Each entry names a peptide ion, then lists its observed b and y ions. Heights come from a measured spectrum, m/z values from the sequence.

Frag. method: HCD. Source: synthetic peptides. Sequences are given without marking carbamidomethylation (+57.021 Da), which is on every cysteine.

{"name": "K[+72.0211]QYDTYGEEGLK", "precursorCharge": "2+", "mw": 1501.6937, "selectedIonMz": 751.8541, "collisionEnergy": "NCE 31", "peak_list": [[147.113, 179, "y1"], [260.197, 51, "y2"], [317.218, 233, "y3"], [329.182, 913, "b2"], [398.198, 1, "y7^2+"], [446.261, 232, "y4"], [464.706, 3, "b7^2+"], [492.245, 134, "b3"], [529.227, 5, "b8^2+"], [575.304, 66, "y5"], [593.749, 1, "b9^2+"], [607.272, 56, "b4"], [622.259, 5, "b10^2+"], [632.325, 305, "y6"], [651.796, 6, "y11^2+"], [795.388, 176, "y7"], [871.383, 7, "b6"], [896.436, 325, "y8"], [928.405, 10, "b7"], [1011.463, 387, "y9"], [1057.447, 1, "b8"], [1174.526, 999, "y10"], [1186.490, 1, "b9"], [1243.511, 7, "b10"], [1302.585, 127, "y11"], [1356.595, 1, "b11"]]}

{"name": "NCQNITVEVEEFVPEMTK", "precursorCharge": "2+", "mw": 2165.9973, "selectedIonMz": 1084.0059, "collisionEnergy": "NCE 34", "peak_list": [[147.113, 679, "y1"], [248.160, 97, "y2"], [275.081, 209, "b2"], [379.201, 227, "y3"], [403.139, 147, "b3"], [517.182, 192, "b4"], [605.296, 999, "y5"], [630.266, 81, "b5"], [704.365, 135, "y6"], [1208.587, 82, "y10"], [1337.629, 85, "y11"]]}

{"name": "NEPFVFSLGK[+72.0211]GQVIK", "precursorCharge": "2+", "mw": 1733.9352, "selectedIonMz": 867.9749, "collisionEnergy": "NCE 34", "peak_list": [[147.113, 98, "y1"], [244.093, 208, "b2"], [260.197, 114, "y2"], [341.146, 168, "b3"], [359.265, 73, "y3"], [487.324, 58, "y4"], [488.214, 73, "b4"], [544.345, 296, "y5"], [574.837, 10, "y10^2+"], [587.282, 63, "b5"], [624.372, 8, "y11^2+"], [734.351, 21, "b6"], [744.461, 118, "y6"], [746.432, 52, "y13^2+"], [801.483, 570, "y7"], [821.383, 12, "b7"], [914.567, 286, "y8"], [1001.599, 665, "y9"], [1148.667, 999, "y10"], [1247.736, 407, "y11"], [1394.804, 136, "y12"], [1491.857, 219, "y13"]]}

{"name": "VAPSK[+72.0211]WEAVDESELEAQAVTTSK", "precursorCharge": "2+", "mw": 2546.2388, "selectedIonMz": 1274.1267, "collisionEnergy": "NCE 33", "peak_list": [[147.113, 200, "y1"], [234.145, 336, "y2"], [335.193, 381, "y3"], [436.240, 999, "y4"], [535.309, 469, "y5"], [606.346, 575, "y6"], [734.404, 457, "y7"], [805.441, 463, "y8"], [870.436, 843, "b7"], [934.484, 448, "y9"], [941.473, 242, "b8"], [1047.568, 290, "y10"], [1176.611, 298, "y11"], [1263.643, 302, "y12"], [1392.685, 401, "y13"], [1507.712, 903, "y14"], [1606.781, 576, "y15"], [1677.818, 614, "y16"], [1806.860, 246, "y17"]]}

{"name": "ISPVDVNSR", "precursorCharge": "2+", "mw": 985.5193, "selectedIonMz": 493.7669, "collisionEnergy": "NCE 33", "peak_list": [[175.119, 36, "y1"], [201.123, 103, "b2"], [262.151, 18, "y2"], [298.176, 4, "b3"], [345.182, 6, "y6^2+"], [376.194, 77, "y3"], [393.709, 586, "y7^2+"], [397.245, 2, "b4"], [437.225, 55, "y8^2+"], [475.262, 284, "y4"], [590.289, 999, "y5"], [689.358, 510, "y6"], [786.410, 574, "y7"], [873.442, 124, "y8"]]}

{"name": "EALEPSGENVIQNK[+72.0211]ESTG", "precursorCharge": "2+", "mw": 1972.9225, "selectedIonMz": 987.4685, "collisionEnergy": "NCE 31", "peak_list": [[177.087, 55, "y2"], [201.087, 192, "b2"], [264.119, 52, "y3"], [314.171, 169, "b3"], [393.162, 15, "y4"], [443.214, 141, "b4"], [540.266, 28, "b5"], [593.278, 15, "y5"], [627.298, 999, "b6"], [684.320, 8, "b7"], [707.321, 12, "y6"], [766.365, 1, "y14^2+"], [791.391, 30, "b14^2+"], [813.362, 33, "b8"], [835.379, 27, "y7"], [887.429, 2, "y16^2+"], [927.405, 25, "b9"], [948.463, 35, "y8"], [949.953, 9, "b17^2+"], [1026.474, 53, "b10"], [1047.532, 2, "y9"], [1139.558, 85, "b11"], [1161.575, 7, "y10"], [1267.616, 21, "b12"], [1381.659, 22, "b13"], [1531.724, 26, "y14"]]}

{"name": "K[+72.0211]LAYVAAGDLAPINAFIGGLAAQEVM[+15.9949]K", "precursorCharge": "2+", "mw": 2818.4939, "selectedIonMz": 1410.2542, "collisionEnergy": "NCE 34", "peak_list": [[294.148, 100, "y2"], [314.207, 286, "b2"], [385.245, 999, "b3"], [548.308, 120, "b4"], [650.318, 65, "y5"], [718.413, 114, "b6"], [792.392, 197, "y7"], [961.499, 143, "b9"], [962.498, 139, "y9"], [1019.519, 319, "y10"], [1674.888, 183, "y16"], [1745.925, 74, "y17"]]}

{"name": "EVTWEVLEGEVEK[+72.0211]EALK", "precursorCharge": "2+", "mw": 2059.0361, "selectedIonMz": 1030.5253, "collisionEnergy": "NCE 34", "peak_list": [[147.113, 212, "y1"], [229.118, 468, "b2"], [260.197, 108, "y2"], [330.166, 487, "b3"], [331.234, 213, "y3"], [460.277, 259, "y4"], [516.245, 299, "b4"], [645.288, 256, "b5"], [660.393, 334, "y5"], [744.356, 177, "b6"], [789.435, 283, "y6"], [857.440, 61, "b7"], [888.504, 254, "y7"], [986.483, 68, "b8"], [1017.546, 153, "y8"], [1074.568, 999, "y9"], [1203.610, 647, "y10"], [1316.694, 852, "y11"], [1415.763, 500, "y12"], [1544.805, 225, "y13"]]}

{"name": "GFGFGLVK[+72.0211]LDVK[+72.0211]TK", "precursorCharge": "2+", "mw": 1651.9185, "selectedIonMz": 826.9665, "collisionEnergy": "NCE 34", "peak_list": [[147.113, 127, "y1"], [205.097, 450, "b2"], [248.160, 247, "y2"], [262.119, 811, "b3"], [409.187, 35, "b4"], [448.277, 728, "y3"], [466.208, 70, "b5"], [488.290, 34, "y7^2+"], [537.824, 62, "y8^2+"], [547.345, 428, "y4"], [579.293, 54, "b6"], [662.372, 459, "y5"], [678.361, 43, "b7"], [775.456, 695, "y6"], [975.572, 999, "y7"], [1074.641, 807, "y8"], [1187.725, 157, "y9"], [1244.746, 521, "y10"], [1391.814, 29, "y11"], [1448.836, 66, "y12"]]}

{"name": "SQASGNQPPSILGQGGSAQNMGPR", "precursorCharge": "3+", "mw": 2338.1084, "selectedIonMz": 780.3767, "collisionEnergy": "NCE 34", "peak_list": [[175.119, 250, "y1"], [216.098, 302, "b2"], [272.172, 158, "y2"], [287.135, 115, "b3"], [329.193, 200, "y3"], [374.167, 44, "b4"], [431.188, 45, "b5"], [460.234, 100, "y4"], [545.231, 89, "b6"], [574.277, 178, "y5"], [673.290, 288, "b7"], [702.335, 213, "y6"], [770.343, 43, "b8"], [773.372, 276, "y7"], [785.394, 57, "y16^2+"], [833.920, 614, "y17^2+"], [860.404, 181, "y8"], [917.426, 405, "y9"], [954.428, 61, "b10"], [974.447, 999, "y10"], [1067.512, 121, "b11"], [1102.506, 142, "y11"], [1159.527, 655, "y12"], [1180.596, 39, "b12"], [1272.611, 220, "y13"], [1385.695, 38, "y14"], [1472.727, 50, "y15"], [1569.780, 65, "y16"]]}

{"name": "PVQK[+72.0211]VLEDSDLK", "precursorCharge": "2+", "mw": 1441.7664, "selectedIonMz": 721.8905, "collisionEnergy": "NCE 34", "peak_list": [[147.113, 999, "y1"], [197.128, 513, "b2"], [260.197, 492, "y2"], [325.187, 587, "b3"], [375.224, 63, "y3"], [462.256, 318, "y4"], [525.303, 440, "b4"], [577.283, 259, "y5"], [624.372, 351, "b5"], [706.325, 286, "y6"], [737.456, 87, "b6"], [819.409, 669, "y7"], [918.478, 788, "y8"], [981.525, 64, "b8"], [1118.594, 600, "y9"], [1183.584, 119, "b10"], [1246.652, 383, "y10"], [1345.721, 128, "y11"]]}

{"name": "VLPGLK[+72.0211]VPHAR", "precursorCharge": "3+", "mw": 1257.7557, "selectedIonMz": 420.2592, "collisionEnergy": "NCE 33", "peak_list": [[175.119, 148, "y1"], [192.111, 22, "y3^2+"], [213.160, 75, "b2"], [240.638, 93, "y4^2+"], [246.156, 111, "y2"], [383.215, 129, "y3"], [390.230, 31, "y6^2+"], [446.772, 31, "y7^2+"], [475.283, 45, "y8^2+"], [480.268, 999, "y4"], [480.318, 20, "b5"], [523.809, 83, "y9^2+"], [579.336, 313, "y5"], [779.452, 260, "y6"], [892.536, 70, "y7"], [949.558, 209, "y8"]]}

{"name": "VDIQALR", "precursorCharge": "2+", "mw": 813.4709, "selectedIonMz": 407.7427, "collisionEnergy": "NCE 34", "peak_list": [[175.119, 961, "y1"], [215.103, 249, "b2"], [288.203, 209, "y2"], [300.695, 14, "y5^2+"], [328.187, 22, "b3"], [359.240, 438, "y3"], [487.299, 779, "y4"], [600.383, 802, "y5"], [715.410, 999, "y6"]]}

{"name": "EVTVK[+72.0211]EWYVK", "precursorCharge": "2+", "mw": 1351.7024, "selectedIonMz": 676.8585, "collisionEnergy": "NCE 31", "peak_list": [[147.113, 892, "y1"], [229.118, 808, "b2"], [246.181, 301, "y2"], [330.166, 606, "b3"], [409.245, 179, "y3"], [462.745, 93, "y6^2+"], [562.803, 34, "y8^2+"], [595.324, 289, "y4"], [724.366, 291, "y5"], [924.483, 999, "y6"], [1023.551, 393, "y7"], [1107.536, 34, "b8"], [1124.599, 634, "y8"]]}